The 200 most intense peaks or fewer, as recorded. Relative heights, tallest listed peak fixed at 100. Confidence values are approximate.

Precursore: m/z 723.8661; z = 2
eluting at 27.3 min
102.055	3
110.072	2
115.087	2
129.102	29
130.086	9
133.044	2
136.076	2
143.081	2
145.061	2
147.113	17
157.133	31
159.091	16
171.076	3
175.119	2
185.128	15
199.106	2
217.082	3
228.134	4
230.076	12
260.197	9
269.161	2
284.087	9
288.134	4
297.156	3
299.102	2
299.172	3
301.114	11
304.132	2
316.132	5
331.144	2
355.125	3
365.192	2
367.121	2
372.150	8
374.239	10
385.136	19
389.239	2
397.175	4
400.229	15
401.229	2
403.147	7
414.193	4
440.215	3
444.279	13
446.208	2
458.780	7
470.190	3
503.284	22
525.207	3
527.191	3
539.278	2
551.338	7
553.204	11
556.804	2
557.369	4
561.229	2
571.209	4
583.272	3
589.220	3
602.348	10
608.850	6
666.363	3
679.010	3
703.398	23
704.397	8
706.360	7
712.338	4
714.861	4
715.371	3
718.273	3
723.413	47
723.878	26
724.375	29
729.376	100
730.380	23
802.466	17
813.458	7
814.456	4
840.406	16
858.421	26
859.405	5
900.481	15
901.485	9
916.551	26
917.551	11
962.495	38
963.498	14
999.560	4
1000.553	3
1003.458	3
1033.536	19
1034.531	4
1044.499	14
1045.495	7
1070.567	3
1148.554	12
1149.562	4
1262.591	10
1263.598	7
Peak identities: {"147.113": "y_1+ +K", "260.197": "y_2+ +I", "389.239": "y_3+ +E", "503.284": "y_4+ +N", "602.348": "y_5+ +V", "703.398": "y_6+ +T", "802.466": "y_7+ +V", "962.495": "y_8+ +C(cam)", "1033.536": "y_9+ +A", "1148.554": "y_10+ +D", "1262.591": "y_11+ +N", "185.128": "b_2+ +AL", "299.172": "b_3+ +N", "414.193": "b_4+ +D", "129.102": "y_1-H2O+", "130.086": "y_1-NH3+", "397.175": "b_4-NH3+", "157.133": "a_2+", "714.861": "p-H2O++", "301.114": "internal-NDA", "331.144": "internal-AC(cam)V", "102.055": "immonium E", "133.044": "immonium C(cam)", "704.397": "y_6+ M+1", "963.498": "y_8+ M+1", "1034.531": "y_9+ M+1", "1149.562": "y_10+ M+1", "1263.598": "y_11+ M+1"}
Putative peptide: ALNDAC(cam)VTVNEIK, 99%
Calculated monoisotopic mass: 1445.7184 Da | Error: -0.5 ppm | Bonds covered: 11 of 12 | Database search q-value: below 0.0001 | Source protein: Sterol carrier protein 2 (NEZAVI_LOCUS4438, A0A9P0H384) | Location: 39-51 | Stretches of unproven order: A1-L2

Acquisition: Species of origin: Nezara viridula. Experimental condition: material: salivary glands; sex and stage: mature female; extract: soluble protein extract, trypsin digest. Digestion of the proteins employed trypsin. Spectra from Q Exactive Plus.